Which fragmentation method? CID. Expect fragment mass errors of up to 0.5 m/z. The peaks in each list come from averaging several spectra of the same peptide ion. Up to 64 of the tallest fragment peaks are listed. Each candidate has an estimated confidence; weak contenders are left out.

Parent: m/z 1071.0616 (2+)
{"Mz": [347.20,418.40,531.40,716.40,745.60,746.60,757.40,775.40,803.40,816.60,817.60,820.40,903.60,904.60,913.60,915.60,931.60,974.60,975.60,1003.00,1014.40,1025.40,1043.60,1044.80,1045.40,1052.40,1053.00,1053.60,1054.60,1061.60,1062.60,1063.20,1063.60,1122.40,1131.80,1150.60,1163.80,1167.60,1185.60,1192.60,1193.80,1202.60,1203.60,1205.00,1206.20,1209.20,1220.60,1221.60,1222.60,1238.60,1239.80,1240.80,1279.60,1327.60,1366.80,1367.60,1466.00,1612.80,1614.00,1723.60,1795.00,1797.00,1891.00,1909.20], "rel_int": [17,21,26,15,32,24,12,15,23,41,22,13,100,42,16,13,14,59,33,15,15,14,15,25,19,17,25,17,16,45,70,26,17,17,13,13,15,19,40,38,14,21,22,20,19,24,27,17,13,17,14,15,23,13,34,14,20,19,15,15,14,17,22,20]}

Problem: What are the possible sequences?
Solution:
1) TVVTQFVSSMSASADVLALSK (confidence 0.99)

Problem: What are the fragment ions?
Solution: 347.20 [y3], 418.40 [y4], 531.40 [y5], 745.60 [y7], 757.40 [b7-H2O], 775.40 [b7], 816.60 [y8], 817.60 [y8 13C], 903.60 [y9], 904.60 [y9 13C], 931.60 [b9-H2O], 974.60 [y10], 975.60 [y10 13C], 1043.60 [y11-H2O], 1061.60 [y11], 1150.60 [b11-NH3], 1167.60 [b11], 1192.60 [y12], 1220.60 [b12-H2O], 1238.60 [b12], 1279.60 [y13], 1366.80 [y14], 1466.00 [y15], 1612.80 [y16], 1614.00 [y16 13C], 1795.00 [b18], 1891.00 [b19-NH3]

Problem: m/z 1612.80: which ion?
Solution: m/z 1612.80, ion y16, the last 16 residues (FVSSMSASADVLALSK), charge 1+.

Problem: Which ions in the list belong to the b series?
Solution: b7, b11, b12 and b18.

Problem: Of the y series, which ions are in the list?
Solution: y3, y4, y5, y7, y8, y9, y10, y11, y12, y13, y14, y15 and y16.